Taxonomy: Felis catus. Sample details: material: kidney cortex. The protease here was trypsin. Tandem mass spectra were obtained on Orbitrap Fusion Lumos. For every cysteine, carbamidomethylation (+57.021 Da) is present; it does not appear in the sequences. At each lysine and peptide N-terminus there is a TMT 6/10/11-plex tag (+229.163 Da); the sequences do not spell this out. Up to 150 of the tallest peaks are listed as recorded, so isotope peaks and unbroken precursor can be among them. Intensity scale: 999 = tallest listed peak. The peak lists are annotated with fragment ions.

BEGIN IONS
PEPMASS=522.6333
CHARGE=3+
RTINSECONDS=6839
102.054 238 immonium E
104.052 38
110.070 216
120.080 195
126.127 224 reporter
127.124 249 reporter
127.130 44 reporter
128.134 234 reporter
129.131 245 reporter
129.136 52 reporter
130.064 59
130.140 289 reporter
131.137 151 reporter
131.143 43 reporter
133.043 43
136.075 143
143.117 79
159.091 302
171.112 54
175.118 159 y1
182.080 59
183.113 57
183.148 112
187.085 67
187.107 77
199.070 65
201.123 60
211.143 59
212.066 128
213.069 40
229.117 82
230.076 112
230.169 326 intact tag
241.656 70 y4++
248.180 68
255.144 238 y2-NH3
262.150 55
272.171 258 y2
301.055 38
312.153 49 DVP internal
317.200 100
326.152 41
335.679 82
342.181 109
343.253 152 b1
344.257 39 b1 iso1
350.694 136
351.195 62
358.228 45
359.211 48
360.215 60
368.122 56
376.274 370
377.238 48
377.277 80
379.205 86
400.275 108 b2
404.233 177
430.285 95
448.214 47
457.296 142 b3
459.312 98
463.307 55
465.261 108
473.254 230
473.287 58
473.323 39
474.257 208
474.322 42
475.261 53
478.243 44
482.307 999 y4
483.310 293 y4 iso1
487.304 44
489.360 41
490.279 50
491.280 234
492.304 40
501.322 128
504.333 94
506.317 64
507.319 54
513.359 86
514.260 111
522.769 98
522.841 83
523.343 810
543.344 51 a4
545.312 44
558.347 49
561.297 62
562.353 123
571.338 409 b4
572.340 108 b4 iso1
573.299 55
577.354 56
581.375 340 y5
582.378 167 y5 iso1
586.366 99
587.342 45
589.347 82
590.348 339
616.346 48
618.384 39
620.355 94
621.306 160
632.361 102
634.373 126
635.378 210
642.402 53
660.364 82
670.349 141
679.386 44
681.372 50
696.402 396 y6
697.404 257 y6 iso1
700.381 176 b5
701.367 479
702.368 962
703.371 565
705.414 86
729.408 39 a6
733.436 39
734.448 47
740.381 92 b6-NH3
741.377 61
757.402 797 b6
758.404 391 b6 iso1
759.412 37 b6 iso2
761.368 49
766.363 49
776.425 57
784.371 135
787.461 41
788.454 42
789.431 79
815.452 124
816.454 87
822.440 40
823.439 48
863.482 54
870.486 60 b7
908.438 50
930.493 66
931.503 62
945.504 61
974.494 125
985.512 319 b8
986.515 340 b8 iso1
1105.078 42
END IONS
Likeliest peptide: IGGNEGIDVPIPR (prob. 99%)
Chemical formula: C66[13C]4H117N18[15N]O21 | Calculated monoisotopic mass: 1564.8776 Da | Mass error: +0.3 ppm | Bond coverage: 11 of 12 | Protein match: K Homology domain-containing protein (FUBP1, A0ABI7XHV3) | Residues: 272-284 | Taxon: Felis catus